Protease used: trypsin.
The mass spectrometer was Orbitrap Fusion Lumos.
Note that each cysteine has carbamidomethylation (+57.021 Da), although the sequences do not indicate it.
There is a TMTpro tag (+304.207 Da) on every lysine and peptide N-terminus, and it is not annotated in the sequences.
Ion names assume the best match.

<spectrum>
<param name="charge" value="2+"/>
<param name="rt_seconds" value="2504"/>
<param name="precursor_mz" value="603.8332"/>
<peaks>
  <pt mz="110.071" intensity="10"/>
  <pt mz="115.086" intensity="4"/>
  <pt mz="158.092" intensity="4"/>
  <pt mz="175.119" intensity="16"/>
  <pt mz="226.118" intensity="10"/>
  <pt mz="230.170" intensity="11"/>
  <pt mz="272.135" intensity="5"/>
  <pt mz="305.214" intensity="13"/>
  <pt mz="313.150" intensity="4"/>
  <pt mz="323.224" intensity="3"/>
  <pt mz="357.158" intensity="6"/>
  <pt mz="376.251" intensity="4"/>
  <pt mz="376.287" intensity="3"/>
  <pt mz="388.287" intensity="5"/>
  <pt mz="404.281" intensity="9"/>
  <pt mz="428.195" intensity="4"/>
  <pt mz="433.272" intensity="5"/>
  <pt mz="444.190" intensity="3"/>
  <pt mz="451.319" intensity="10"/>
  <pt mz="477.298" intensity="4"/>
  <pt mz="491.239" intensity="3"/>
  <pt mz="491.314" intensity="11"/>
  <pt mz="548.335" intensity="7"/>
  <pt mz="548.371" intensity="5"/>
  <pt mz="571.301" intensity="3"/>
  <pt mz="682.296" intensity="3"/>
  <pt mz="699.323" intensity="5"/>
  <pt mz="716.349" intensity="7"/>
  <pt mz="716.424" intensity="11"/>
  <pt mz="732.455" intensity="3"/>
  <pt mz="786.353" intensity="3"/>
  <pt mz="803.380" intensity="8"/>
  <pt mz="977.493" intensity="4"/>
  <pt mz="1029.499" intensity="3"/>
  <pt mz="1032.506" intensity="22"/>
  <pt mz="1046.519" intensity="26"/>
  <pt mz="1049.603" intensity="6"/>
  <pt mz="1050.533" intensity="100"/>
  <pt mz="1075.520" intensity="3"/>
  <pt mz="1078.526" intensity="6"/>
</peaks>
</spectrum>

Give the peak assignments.
175.119 y1 +R | 491.239 y4 +MAN | 716.349 y6 +PQ | 803.380 y7 +S | 404.281 b1 +V | 491.314 b2 +S | 716.424 b4 +PQ | 158.092 y1-NH3 | 272.135 y2-NH3 | 699.323 y6-NH3 | 786.353 y7-NH3 | 376.287 a1 | 313.150 internal SPQ | 357.158 internal PQM | 428.195 internal PQMA | 444.190 internal SPQM | 305.214 intact tag

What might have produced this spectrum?
VSPQMANR (prob. 99%)

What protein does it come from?
RNA 3'-terminal phosphate cyclase-like protein (Rcl1, Q9JJT0), residues 200 to 207.

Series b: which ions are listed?
b1, b2 and b4.

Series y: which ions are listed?
y1, y4, y6 and y7.

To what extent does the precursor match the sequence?
Calculated m/z: 603.8328; error: +0.6 ppm.